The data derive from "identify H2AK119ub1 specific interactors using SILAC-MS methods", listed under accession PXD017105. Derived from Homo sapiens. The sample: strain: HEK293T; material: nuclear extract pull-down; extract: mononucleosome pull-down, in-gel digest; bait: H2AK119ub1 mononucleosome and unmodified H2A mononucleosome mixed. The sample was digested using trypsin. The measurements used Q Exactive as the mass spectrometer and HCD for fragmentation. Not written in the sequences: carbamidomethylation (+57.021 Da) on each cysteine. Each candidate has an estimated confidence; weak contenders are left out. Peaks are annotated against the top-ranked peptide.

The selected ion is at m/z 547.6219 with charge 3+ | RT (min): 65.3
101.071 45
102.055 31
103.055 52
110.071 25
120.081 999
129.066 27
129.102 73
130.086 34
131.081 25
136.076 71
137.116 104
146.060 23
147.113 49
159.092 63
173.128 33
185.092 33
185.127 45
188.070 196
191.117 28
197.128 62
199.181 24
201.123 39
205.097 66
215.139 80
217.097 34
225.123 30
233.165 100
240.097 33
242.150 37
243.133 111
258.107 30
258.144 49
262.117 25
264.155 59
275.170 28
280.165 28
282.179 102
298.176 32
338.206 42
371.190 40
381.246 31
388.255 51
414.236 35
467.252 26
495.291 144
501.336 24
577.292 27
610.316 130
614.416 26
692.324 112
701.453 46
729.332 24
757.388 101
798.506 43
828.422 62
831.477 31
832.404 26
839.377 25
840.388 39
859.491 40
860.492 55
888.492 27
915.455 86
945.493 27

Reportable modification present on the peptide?
Yes, specifically a heavy SILAC label on R14.

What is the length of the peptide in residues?
14 amino acid residues.

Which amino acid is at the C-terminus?
Arginine, written R.

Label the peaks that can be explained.
y1: 185.127
y2: 282.179
y3: 381.246
y4: 495.291
y5: 610.316
y6: 757.388
y7: 828.422
y8: 915.455
b2: 243.133
b2-H2O: 225.123
b3-H2O: 338.206
b4-H2O: 467.252
a1: 102.055
a2: 215.139
internal IS-CO: 173.128
internal VP: 197.128
internal IS: 201.123
internal EQ-H2O: 240.097
internal QI: 242.150
internal EQ: 258.107
internal LEQ: 371.190
immonium Q: 101.071
immonium F: 120.081

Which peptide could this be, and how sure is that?
ELLEQISAFDNVPR(+10) (99%)

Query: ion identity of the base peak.
The signal at m/z 120.081 is annotated immonium F: the immonium ion of phenylalanine.